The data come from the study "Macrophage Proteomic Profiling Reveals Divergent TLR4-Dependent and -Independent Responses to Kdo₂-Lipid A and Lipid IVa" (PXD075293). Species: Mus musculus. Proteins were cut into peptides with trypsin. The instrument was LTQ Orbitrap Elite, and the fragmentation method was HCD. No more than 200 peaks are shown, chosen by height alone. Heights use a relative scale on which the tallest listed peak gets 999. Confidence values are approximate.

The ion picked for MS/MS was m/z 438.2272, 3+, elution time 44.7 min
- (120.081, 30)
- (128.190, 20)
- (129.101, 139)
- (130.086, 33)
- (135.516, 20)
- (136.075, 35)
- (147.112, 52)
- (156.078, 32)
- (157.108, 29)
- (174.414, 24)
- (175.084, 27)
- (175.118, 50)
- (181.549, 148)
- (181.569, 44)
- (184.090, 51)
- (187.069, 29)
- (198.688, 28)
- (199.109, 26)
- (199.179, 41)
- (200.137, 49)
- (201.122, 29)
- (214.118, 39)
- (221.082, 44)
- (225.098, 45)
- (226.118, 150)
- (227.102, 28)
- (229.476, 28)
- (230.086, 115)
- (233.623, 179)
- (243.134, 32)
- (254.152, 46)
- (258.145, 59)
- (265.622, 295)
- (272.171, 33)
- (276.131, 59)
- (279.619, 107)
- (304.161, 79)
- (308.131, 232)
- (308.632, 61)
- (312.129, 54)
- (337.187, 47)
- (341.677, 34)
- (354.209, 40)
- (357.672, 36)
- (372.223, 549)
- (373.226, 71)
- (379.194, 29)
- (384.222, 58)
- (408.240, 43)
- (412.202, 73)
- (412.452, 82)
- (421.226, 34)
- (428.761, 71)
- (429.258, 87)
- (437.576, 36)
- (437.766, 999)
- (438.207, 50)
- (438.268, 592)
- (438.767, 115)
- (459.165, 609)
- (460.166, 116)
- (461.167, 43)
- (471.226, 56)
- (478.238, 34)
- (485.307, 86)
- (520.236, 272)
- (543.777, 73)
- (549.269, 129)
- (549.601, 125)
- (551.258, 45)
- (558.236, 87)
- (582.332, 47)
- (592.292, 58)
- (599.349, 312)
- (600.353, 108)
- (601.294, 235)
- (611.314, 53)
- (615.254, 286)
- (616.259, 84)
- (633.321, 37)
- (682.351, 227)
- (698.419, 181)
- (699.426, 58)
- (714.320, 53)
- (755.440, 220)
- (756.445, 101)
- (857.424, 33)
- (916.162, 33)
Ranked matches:
#1 HSSM(ox)VGVNLPQK | 99%
Chemical formula: C55H93N17O18S
Calculated monoisotopic mass: 1311.6605 Da
Explained intensity: 45%
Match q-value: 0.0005
Protein match: Phosphoglycerate kinase 1 (Pgk1, P09411)
Protein's organism: Mus musculus
Residues whose order the peaks leave open: H1-S2, P10-Q11
Labelled peaks: y1 = 147.11, y3 = 372.22, y4 = 485.31, y5 = 599.35, y6 = 698.42, y7 = 755.44, b2 = 225.10, b3 = 312.13, b4 = 459.17, b4++ = 230.09, b5 = 558.24, b5++ = 279.62, b6 = 615.25, b6++ = 308.13, b7 = 714.32, b9++ = 471.23, y1-H2O = 129.10, y1-NH3 = 130.09, y2-NH3 = 258.15, b4-H2O++ = 221.08, b6-CH4SO = 551.26, int VN = 214.12, int PQ = 226.12, int GVNL = 384.22, b6++ isotope = 308.63, y3 isotope = 373.23, b4 isotope = 460.17, b4 2nd isotope = 461.17, y5 isotope = 600.35, b6 isotope = 616.26, y6 isotope = 699.43, y7 isotope = 756.45